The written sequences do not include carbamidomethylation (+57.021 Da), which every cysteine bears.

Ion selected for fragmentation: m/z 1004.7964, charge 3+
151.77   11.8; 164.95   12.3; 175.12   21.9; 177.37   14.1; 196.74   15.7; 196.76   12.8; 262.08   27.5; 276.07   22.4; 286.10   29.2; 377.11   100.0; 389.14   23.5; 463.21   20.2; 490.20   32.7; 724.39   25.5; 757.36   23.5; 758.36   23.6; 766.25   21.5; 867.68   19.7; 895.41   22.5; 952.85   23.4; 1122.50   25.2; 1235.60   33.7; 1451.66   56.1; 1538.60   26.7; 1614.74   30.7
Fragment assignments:
m/z 175.12: y1
m/z 757.36: y5
m/z 1122.50: y8
m/z 1235.60: y9
m/z 1451.66: y11
m/z 1614.74: y12
m/z 262.08: b2
m/z 377.11: b3
m/z 490.20: b4
m/z 276.07: int. CD
Top hit: TCDLLLESIESHYTDLNNHQYYQR
Confidence: 0.90
Lower-ranked matches: none found
Calculated mass: 3011.3719 Da
Precursor mass error: -1.5 ppm
Explained intensity: 55%
Bonds covered: 9 of 23
Protein's organism: Madurella mycetomatis

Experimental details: The sample comes from Madurella mycetomatis. Experimental condition: strain: MM55; material: mycelia; treatment: iron limitation; time: 7 days; medium: iron-deplete yeast nitrogen base with glucose and glutamine, pH 6.5; extract: SDS lysate, FASP tryptic digest. The protein sample was treated with trypsin for digestion. Instrument: Q Exactive (fragmentation by HCD).